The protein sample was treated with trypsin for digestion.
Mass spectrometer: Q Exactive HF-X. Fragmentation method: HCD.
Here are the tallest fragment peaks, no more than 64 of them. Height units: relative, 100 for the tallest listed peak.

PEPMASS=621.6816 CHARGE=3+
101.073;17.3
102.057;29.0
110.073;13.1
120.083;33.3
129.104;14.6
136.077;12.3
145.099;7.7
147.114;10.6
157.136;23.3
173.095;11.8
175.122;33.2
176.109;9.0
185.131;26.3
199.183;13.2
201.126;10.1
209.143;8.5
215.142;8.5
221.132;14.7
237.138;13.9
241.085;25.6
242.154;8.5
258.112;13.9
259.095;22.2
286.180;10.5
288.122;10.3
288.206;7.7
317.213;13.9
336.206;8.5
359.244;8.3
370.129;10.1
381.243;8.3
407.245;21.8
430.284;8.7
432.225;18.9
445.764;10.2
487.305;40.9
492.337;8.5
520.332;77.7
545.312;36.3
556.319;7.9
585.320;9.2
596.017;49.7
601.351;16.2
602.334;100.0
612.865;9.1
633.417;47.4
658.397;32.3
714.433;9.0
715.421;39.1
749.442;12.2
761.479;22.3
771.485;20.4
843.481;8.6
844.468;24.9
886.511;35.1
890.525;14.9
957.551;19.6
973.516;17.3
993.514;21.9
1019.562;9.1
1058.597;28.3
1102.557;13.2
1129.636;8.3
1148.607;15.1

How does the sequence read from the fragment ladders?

The 3+ precursor ion, m/z 621.6816, has neutral mass 1862.023 Da.

Here is the y series, read from the C-terminus and starting from water plus a proton (19.018):
y1 175.122: +156.104 = R
y2 288.206: +113.084 = L/I
y3 359.244: +71.038 = A
y4 430.284: +71.040 = A
y5 487.305: +57.021 = G
y6 602.334: +115.029 = a gap consistent with D
y7 715.421: +113.087 = L/I
y8 844.468: +129.047 = E
y9 973.516: +129.048 = E
y10 1102.557: +129.041 = E
Interval from the last y ion to the full peptide (MH+): 760.47 = residues not identified by this step

b series, read from the N-terminus, beginning at a proton (1.007):
b2 237.138: +236.131 = a gap that could be H + V
b3 336.206: +99.068 = V
b4 407.245: +71.039 = A
b5 520.332: +113.087 = L/I
b6 633.417: +113.085 = L/I
b7 761.479: +128.062 = Q
b8 890.525: +129.046 = E
b9 1019.562: +129.037 = E
b10 1148.607: +129.045 = E

From these steps alone: [236.131 Da]VALLQEEEL[115.029 Da]GAALR. Each L may be isoleucine.

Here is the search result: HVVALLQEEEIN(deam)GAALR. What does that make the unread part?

236.131 Da is HV, whose residues add up to 236.127.
115.029 Da is N(deam), whose residues add up to 115.027.
The peptide's calculated mass is 1861.990 Da.

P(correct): 0.99
Matched peaks: 175.122 is y1+; 288.206 is y2+; 359.244 is y3+; 430.284 is y4+; 487.305 is y5+; 602.334 is y6+; 715.421 is y7+; 844.468 is y8+; 973.516 is y9+; 1102.557 is y10+; 237.138 is b2+; 336.206 is b3+; 407.245 is b4+; 520.332 is b5+; 633.417 is b6+; 317.213 is b6++; 761.479 is b7+; 381.243 is b7++; 890.525 is b8+; 445.764 is b8++; 1019.562 is b9+; 1148.607 is b10+; 209.143 is a2+; 492.337 is a5+; 157.136 is int AL-CO; 185.131 is int AL; 241.085 is int EE-H2O; 242.154 is int LQ; 258.112 is int QE; 259.095 is int EE; 101.073 is immonium Q; 102.057 is immonium E; 110.073 is immonium H